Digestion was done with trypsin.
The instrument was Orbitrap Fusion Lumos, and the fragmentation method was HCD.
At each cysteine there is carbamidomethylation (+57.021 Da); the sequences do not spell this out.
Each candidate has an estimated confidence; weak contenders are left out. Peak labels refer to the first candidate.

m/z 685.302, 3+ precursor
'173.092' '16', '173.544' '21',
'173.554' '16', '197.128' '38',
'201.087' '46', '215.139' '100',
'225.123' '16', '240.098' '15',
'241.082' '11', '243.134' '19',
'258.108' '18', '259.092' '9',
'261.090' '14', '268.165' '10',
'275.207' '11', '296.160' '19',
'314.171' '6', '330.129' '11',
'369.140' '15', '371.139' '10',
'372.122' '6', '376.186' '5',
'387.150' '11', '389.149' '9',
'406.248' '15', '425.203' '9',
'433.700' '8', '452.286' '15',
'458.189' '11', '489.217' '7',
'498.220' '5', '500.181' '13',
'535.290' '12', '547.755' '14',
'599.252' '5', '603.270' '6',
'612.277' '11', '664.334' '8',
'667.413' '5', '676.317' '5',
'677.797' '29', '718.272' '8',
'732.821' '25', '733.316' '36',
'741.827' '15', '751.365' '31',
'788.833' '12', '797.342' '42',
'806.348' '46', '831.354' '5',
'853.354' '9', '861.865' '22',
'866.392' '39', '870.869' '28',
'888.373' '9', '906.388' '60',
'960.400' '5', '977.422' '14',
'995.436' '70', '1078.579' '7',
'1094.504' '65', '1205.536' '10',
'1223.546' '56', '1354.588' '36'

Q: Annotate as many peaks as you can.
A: a2 = 215.139, y8 = 995.436, y9 = 1094.504, y15^2+ = 906.388, y10 = 1223.546, y13^2+ = 806.348, internal AE = 201.087, y13-H2O^2+ = 797.342, y7 = 866.392, y12-NH3^2+ = 733.316, y11 = 1354.588, y6 = 751.365, y11^2+ = 677.797, y14^2+ = 870.869, y12-H2O^2+ = 732.821, y14-H2O^2+ = 861.865, b2 = 243.134, b3-H2O = 296.160, internal EQ = 258.108, internal AE-CO = 173.092, b2-H2O = 225.123, y3 = 406.248, internal EEQ-H2O = 369.140, internal EQ-H2O = 240.098, y12^2+ = 741.827, y9^2+ = 547.755, internal ME = 261.090, y8-H2O = 977.422, y4 = 535.290, y2 = 275.207, internal AEEQ = 458.189, internal EE-H2O = 241.082, internal EEQ = 387.150, internal AEE = 330.129, y10^2+ = 612.277, y10-H2O = 1205.536, internal EQM-H2O = 371.139, internal EE = 259.092, b4-H2O = 425.203, internal EQM = 389.149, y7^2+ = 433.700, y5 = 664.334, y8-H2O^2+ = 489.217, b3 = 314.171, y10-H2O^2+ = 603.270, y6^2+ = 376.186, b7 = 831.354, b8 = 960.400, y8^2+ = 498.220

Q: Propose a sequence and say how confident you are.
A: ELAEEQMEVEDSEEMKK
Confidence: 0.99

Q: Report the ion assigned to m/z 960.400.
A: The ion observed at m/z 960.400 is b8. It represents the first 8 residues (ELAEEQME), charge 1+.

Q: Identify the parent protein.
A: E3 ubiquitin-protein ligase RNF213 (Rnf213, E9Q555), residues 3446 to 3462.

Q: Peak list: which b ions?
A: b2, b3, b7 and b8.